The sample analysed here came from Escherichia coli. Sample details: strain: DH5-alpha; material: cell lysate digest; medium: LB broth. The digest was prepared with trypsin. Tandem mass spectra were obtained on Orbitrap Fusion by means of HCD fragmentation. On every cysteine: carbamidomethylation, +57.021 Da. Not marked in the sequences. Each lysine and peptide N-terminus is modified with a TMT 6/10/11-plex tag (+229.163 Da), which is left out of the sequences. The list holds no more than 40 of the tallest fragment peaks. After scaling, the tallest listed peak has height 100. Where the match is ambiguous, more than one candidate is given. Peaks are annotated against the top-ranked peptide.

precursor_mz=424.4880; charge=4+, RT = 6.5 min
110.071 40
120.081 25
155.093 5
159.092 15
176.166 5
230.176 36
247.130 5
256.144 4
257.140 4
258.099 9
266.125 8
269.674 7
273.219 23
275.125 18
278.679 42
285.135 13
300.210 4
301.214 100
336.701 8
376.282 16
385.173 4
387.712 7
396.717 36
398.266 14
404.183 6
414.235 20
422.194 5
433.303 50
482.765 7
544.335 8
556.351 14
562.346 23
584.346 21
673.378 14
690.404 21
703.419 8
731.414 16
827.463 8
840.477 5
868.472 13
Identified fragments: b1 = 301.214 | y2 = 433.303 | imm. H = 110.071 | imm. F = 120.081 | y3 = 562.346 | a1 = 273.219 | y4 = 690.404 | b3 = 584.346 | y5^2+ = 414.235 | internal HH = 275.125 | b4 = 731.414 | y1 = 376.282 | imm. W = 159.092 | a3 = 556.351 | b2 = 398.266 | y4-NH3 = 673.378 | internal FH = 285.135 | b5 = 868.472 | internal HQ = 266.125 | y5 = 827.463 | y3-H2O = 544.335 | a4 = 703.419 | y4-H2O^2+ = 336.701 | y6^2+ = 482.765 | internal FHH = 422.194 | a5 = 840.477 | internal HH-CO = 247.130 | internal FH-CO = 257.140
Possible peptides: {"APWFHHQEGK": "confident"}
Modifications: only the fixed ones
Formula: C74[13C]8H117N19[15N]2O18
Monoisotopic mass: 1693.9095 Da
Taxon: Escherichia coli
Residues whose order the peaks leave open: none